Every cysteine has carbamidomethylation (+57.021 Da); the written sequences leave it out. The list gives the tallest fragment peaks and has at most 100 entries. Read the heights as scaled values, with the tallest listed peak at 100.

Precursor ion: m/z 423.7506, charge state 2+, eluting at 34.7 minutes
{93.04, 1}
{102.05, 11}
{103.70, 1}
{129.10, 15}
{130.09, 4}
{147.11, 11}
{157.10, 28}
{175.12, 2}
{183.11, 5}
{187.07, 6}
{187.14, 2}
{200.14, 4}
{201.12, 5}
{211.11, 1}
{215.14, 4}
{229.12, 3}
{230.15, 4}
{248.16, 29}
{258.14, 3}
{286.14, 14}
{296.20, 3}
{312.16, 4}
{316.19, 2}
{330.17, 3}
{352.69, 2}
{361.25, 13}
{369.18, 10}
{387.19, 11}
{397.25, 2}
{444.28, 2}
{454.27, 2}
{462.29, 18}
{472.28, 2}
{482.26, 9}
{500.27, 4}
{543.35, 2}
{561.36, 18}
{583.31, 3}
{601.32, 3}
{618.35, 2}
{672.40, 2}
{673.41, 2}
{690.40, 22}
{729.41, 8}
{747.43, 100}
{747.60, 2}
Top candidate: VGEVTITK
Confidence in the match: confident, 99%
Other candidates: none found
Mods: none
Chemical formula: C37H67N9O13
Theoretical neutral mass: 845.4858 Da
Precursor mass error: +1.0 ppm
Share of listed intensity explained: 86%
Cleavages seen: 7 of 7
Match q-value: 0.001
Taxon: Ramazzottius varieornatus
Measured neutral mass: 845.487 Da
Labelled peaks:
imm. E	102.05
a2	129.10
y1-17	130.09
y1	147.11
b2	157.10
VT-18 internal	183.11
GE internal	187.07
TI-28 internal	187.14
VT internal	201.12
EV-18 internal	211.11
TI internal	215.14
EV internal	229.12
y2-18	230.15
y2	248.16
a3	258.14
b3	286.14
EVT-18 internal	312.16
TIT internal	316.19
EVT internal	330.17
y3	361.25
GEVT internal	387.19
y4-18	444.28
y4	462.29
y5-18	543.35
y5	561.36
y6-18	672.40
y6	690.40
y7-18	729.41
y7	747.43

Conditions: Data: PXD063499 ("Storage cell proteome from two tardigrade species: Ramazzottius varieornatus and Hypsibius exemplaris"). The study's record names Ramazzottius varieornatus and Hypsibius exemplaris. Sample details: material: storage cells; treatment: starved 48 h. Cleaved with trypsin. Fragmentation was carried out by HCD, with Orbitrap Exploris 480 as the instrument.